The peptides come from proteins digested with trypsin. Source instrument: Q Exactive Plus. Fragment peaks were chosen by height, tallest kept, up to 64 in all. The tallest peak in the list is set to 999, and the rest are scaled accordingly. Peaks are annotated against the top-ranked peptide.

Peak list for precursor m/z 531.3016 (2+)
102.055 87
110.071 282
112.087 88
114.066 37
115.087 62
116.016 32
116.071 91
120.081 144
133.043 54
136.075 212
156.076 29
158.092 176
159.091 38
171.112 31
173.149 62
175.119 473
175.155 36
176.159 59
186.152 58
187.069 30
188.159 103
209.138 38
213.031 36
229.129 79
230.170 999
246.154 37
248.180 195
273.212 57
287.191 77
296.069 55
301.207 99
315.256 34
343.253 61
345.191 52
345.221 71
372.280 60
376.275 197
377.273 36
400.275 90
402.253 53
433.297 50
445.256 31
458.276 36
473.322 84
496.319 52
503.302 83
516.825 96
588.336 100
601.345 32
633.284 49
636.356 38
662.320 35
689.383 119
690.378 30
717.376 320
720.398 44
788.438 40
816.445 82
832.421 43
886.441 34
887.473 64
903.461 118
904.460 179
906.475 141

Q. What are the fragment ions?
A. 175.12 = y1; 246.15 = y2; 345.22 = y3; 662.32 = y6; 287.19 = b1; 400.28 = b2; 588.34 = b4; 717.38 = b5; 816.45 = b6; 887.47 = b7; 158.09 = y1-NH3; 229.13 = y2-NH3; 372.28 = a2; 689.38 = a5; 102.06 = imm E; 112.09 = imm R-NH3; 230.17 = cleaved tag

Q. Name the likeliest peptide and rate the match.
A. (+229.16)-GLMGEVAR [98%]

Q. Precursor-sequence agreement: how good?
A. The mass error is -1.5 ppm, as the calculated m/z is 531.3024.

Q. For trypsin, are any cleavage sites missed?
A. No site was missed.